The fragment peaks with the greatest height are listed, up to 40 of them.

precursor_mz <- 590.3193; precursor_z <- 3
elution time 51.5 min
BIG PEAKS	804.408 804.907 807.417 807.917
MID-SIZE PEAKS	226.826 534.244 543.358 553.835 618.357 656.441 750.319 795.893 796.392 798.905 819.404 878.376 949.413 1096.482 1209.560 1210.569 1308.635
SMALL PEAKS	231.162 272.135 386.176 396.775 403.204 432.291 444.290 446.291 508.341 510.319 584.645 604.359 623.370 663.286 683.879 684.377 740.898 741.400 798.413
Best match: (tmtpro)-RVLFAQSEMNNR - firm, 99%
Formula: C69[13C]7H126N22[15N]2O22S
Cleavages seen: 10 of 11
Source protein: DNA gyrase subunit A (gyrA, Q6MRR7)
Precursor neutral mass: 1767.936 Da
Marked peaks: {"231.162": "b1^2", "272.135": "y2-NH3", "386.176": "y3-NH3", "403.204": "y3", "446.291": "b5^2", "510.319": "b6^2", "534.244": "y4", "543.358": "b2-NH3", "553.835": "b7^2", "584.645": "precursor-NH3^3", "618.357": "b8^2", "656.441": "b3-NH3", "663.286": "y5", "683.879": "b9^2", "684.377": "b9^2 M+1", "740.898": "b10^2", "741.400": "b10^2 M+1", "750.319": "y6", "878.376": "y7", "949.413": "y8", "1096.482": "y9", "1209.560": "y10", "1210.569": "y10 M+1", "1308.635": "y11"}

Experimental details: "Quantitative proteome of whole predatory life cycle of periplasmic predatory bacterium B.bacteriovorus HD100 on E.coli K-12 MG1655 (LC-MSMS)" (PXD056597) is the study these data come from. The analysed material came from Bdellovibrio bacteriovorus HD100. Digestion protease: trypsin. Note that the instrument was Orbitrap Fusion Lumos.